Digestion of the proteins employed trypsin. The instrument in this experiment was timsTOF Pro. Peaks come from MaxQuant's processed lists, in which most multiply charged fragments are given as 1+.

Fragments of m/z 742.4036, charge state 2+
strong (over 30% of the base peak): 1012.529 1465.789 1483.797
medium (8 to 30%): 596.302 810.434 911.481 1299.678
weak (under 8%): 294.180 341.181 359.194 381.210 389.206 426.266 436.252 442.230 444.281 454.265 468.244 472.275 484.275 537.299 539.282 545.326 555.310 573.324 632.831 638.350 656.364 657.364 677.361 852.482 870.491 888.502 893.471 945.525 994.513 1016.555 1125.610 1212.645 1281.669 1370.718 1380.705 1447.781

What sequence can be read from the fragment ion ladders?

The 2+ precursor at m/z 742.4036 corresponds to a neutral mass of 1482.793 Da.

y ions read from the C-terminal end; the starting point is water plus a proton (19.018):
y2 294.180: +275.162 = a gap consistent with F + K
y3 381.210: +87.030 = S
y4 468.244: +87.034 = S
y5 539.282: +71.038 = A
y6 596.302: +57.020 = G
y 810.434: +214.132 = a gap consistent with L/I + T
y 911.481: +101.047 = T
y 1012.529: +101.048 = T
y 1125.610: +113.081 = L/I
y 1212.645: +87.035 = S
y 1299.678: +87.033 = S
y 1370.718: +71.040 = A
Last y ion to MH+: 113.08 = L/I

b-ion series, N-terminus onward, starting at 1.007 (a proton):
b 359.194: +358.187 = unidentified residues
b 472.275: +113.081 = L/I
b 573.324: +101.049 = T
b 888.502: +315.178 = unidentified residues
b 945.525: +57.023 = G
b 1016.555: +71.030 = A

Together the steps give LASSLTT(214.132 Da)GASS(275.162 Da), with each open stretch written as its mass. Leu and Ile weigh the same, so both are written L.

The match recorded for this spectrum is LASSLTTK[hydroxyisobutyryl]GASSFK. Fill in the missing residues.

214.132 Da is K[hydroxyisobutyryl], whose residues add up to 214.132.
275.162 Da is FK, whose residues add up to 275.163.
Calculated mass 1482.793 Da; observed 1482.793 Da.

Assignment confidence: highly likely, 90%
Labelled peaks: y2 (294.180), y3 (381.210), y4 (468.244), y5 (539.282), y6 (596.302), y7 (810.434), y8 (911.481), y9 (1012.529), y10 (1125.610), y11 (1212.645), y12 (1299.678), y13 (1370.718), b4 (359.194), b5 (472.275), b6 (573.324), b8 (888.502), b9 (945.525), b10 (1016.555), y8-H2O (893.471), y9-H2O (994.513), y12-H2O (1281.669), b4-H2O (341.181), b5-H2O (454.265), b6-H2O (555.310), b7-H2O (656.364), b8-H2O (870.491), a5 (444.281), a6 (545.326), p (1483.797)